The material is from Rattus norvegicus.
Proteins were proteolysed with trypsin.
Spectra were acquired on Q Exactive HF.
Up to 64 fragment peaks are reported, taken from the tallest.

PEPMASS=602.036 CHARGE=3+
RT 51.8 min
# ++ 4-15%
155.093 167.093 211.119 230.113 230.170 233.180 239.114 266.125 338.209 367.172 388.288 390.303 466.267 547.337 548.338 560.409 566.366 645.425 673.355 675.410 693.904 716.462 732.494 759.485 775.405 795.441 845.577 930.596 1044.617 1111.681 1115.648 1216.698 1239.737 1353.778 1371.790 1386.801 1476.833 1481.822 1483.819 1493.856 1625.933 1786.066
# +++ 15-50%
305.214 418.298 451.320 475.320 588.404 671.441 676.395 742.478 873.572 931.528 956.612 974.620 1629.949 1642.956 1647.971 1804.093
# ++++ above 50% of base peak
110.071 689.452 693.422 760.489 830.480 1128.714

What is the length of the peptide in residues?
Peptide length = 11 residues.

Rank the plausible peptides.
* [+304.2071]-IGITAITHQNK[+304.2071] 99%

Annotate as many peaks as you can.
  110.071 immonium H
  211.119 TH-CO internal
  239.114 TH internal
  266.125 HQ internal
  305.214 tag ion
  367.172 THQ internal
  390.303 a1
  418.298 b1
  451.320 y1
  466.267 y5^2
  475.320 b2
  547.337 b8-H2O^2
  548.338 y2-NH3
  560.409 a3
  588.404 b3
  671.441 b4-H2O
  675.410 y3-H2O
  676.395 y3-NH3
  689.452 b4
  693.422 y3
  693.904 y10^2
  732.494 a5
  742.478 b5-H2O
  760.489 b5
  830.480 y4
  845.577 a6
  873.572 b6
  931.528 y5
  956.612 b7-H2O
  974.620 b7
  1044.617 y6
  1111.681 b8
  1115.648 y7
  1216.698 y8
  1239.737 b9
  1353.778 b10
  1386.801 y10
  1804.093 prec

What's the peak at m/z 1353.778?
m/z 1353.778 corresponds to b10, i.e. the first 10 residues (IGITAITHQN), charge 1+.

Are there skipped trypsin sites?
No.

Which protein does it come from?
receptor protein-tyrosine kinase (Epha4, D3ZZK3), residues 954 to 964.